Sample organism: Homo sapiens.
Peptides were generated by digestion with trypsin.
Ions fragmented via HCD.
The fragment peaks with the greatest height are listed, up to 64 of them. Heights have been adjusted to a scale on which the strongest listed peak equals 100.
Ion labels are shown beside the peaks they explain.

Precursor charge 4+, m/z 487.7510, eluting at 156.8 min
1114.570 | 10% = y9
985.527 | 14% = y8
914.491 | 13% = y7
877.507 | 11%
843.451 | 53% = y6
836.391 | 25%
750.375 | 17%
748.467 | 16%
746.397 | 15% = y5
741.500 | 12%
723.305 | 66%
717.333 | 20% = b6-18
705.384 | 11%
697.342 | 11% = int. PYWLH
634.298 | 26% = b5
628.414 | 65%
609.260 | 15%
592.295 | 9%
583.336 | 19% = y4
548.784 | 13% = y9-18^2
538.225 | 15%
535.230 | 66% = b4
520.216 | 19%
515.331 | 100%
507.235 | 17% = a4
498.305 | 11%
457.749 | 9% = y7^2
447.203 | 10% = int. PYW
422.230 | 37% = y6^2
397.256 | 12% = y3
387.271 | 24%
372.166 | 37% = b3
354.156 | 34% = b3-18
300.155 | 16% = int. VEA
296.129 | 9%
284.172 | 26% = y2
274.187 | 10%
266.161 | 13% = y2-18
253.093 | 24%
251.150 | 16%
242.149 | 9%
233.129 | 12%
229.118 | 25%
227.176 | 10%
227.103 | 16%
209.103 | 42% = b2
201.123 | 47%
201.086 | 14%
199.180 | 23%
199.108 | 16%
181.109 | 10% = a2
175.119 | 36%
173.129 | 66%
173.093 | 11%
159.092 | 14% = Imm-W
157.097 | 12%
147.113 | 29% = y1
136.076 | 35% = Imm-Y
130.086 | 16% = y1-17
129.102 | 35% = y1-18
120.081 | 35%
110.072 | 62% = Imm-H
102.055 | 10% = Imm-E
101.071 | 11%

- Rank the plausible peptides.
  1. HAYYVTVEAAPYWLHK | 99%

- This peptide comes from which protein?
  Neural cell adhesion molecule L1 (L1CAM, P32004), residues 323 to 338.